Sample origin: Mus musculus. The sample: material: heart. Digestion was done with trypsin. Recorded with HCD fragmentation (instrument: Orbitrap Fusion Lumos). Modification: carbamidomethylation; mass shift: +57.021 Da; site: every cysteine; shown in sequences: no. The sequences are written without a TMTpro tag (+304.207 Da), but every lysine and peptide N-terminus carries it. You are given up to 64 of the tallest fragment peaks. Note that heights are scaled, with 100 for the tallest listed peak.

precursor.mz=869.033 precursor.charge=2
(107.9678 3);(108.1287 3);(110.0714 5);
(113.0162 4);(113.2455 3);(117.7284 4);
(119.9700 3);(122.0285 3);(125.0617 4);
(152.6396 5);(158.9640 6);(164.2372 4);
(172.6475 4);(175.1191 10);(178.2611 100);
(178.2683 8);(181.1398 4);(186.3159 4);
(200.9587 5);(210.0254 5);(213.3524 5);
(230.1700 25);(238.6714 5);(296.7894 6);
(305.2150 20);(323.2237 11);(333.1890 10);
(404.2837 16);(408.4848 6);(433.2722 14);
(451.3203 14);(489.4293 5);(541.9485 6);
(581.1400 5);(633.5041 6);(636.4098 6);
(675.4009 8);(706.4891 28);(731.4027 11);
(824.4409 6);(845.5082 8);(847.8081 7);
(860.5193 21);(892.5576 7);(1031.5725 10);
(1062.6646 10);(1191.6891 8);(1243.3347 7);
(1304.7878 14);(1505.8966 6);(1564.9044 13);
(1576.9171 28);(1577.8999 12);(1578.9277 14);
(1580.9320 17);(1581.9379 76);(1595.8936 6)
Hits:
  QLEAVADRVK: high
Mods: only the fixed ones
Elemental formula: C64[13C]14H135N17[15N]4O22
Matched intensity: 25%
Cleavages seen: 6 of 9
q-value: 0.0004
Protein match: Ubiquinone biosynthesis monooxygenase COQ6, mitochondrial (Coq6, Q8R1S0)
Measured neutral mass: 1736.051 Da
Order taken from the database: A4-V5, A6-D7, R8-V9
Peak labels: 305.22 [cleaved tag]; 433.27 [b1]; 451.32 [y1]; 675.40 [b3]; 706.49 [y3]; 845.51 [b5]; 860.52 [parent-NH3^2]; 892.56 [y5]; 1031.57 [b7]; 1062.66 [y7]; 1191.69 [y8]; 1304.79 [y9]